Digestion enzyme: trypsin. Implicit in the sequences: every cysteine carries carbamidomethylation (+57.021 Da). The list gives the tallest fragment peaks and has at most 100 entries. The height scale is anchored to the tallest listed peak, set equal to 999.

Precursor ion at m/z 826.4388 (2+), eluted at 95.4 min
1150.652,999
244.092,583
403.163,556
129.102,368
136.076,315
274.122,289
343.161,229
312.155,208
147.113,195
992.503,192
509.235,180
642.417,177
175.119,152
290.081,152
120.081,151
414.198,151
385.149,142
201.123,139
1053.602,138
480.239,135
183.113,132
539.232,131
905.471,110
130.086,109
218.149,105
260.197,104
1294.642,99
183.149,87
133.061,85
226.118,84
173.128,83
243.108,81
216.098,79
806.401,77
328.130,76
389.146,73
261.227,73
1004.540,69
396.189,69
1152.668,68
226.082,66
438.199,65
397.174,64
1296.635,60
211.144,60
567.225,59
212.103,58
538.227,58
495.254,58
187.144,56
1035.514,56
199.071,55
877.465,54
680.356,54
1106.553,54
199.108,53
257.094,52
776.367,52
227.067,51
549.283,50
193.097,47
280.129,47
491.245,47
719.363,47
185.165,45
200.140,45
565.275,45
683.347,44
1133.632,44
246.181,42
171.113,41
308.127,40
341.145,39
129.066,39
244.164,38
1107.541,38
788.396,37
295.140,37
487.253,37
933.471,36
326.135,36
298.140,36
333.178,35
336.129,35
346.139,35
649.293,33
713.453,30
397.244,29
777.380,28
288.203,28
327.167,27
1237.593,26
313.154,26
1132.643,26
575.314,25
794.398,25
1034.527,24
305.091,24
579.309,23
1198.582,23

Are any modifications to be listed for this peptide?
None to report.

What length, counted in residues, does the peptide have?
The peptide is 15 residues long.

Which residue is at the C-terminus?
Residue: lysine (K).

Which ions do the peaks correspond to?
147.11  y1
246.18  y2
642.42  y6
713.45  y7
1053.60  y10
1150.65  y11
274.12  b2
403.16  b3
129.10  y1-18
130.09  y1-17
1132.64  y11-18
385.15  b3-18
341.15  int(PEN)
389.15  int(CEV)
397.24  int(PLSV)
438.20  int(PPEN)
509.24  int(PPENA)

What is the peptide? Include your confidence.
ICEVPPENAPLSVVK
Match probability: 99%

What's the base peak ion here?
m/z 1150.652 is identified as y11, representing the last 11 residues (PPENAPLSVVK), charge 1+.

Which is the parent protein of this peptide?
Pyruvate kinase (A0A5K4EZZ9), residues 527 to 541.